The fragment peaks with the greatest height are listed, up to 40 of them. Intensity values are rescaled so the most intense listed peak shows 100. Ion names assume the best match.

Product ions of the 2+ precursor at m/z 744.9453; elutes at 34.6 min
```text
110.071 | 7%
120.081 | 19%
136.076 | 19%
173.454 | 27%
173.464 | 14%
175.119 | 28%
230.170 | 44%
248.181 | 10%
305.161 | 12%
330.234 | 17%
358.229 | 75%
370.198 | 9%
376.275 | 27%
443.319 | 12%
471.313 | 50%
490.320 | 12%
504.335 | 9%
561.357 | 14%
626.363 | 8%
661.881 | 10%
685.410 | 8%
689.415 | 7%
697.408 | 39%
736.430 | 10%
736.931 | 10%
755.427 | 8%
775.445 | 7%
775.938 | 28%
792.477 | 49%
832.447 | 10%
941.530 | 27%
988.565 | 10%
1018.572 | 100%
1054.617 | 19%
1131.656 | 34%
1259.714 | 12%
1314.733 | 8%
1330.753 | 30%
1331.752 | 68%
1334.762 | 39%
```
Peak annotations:
* 175.119 = y1 +R
* 792.477 = y6
* 1018.572 = y8 +PE
* 1131.656 = y9 +L
* 358.229 = b1 +[TMT6plex]-Q
* 471.313 = b2 +L
* 697.408 = b4 +PE
* 941.530 = b6 +PF
* 1054.617 = b7 +I
* 305.161 = y2-NH3
* 775.445 = y6-NH3
* 330.234 = a1
* 443.319 = a2
* 736.430 = prec-NH3^2
* 120.081 = imm. F
* 230.170 = whole tag
* 736.931 = prec-NH3^2 M+1
Assignment: [TMT6plex]-QLPEPFILFR
Match confidence: high, 99%
Formula: C70[13C]4H114N15[15N]O16; Monoisotopic mass: 1487.8703 Da; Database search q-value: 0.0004; From protein: Rho GTPase-activating protein 29 (ARHGAP29, Q52LW3); Residues: 749-758; Residues whose order the peaks leave open: P3-E4, P5-F6, L8-F9

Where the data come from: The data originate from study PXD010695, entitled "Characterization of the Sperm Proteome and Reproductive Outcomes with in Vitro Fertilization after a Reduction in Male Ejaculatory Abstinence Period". The sample comes from Homo sapiens. The sample: material: sperm from semen; clinical group: normal. Proteins were proteolysed with trypsin. Mass spectrometer: Orbitrap Fusion. Fragmentation method: HCD.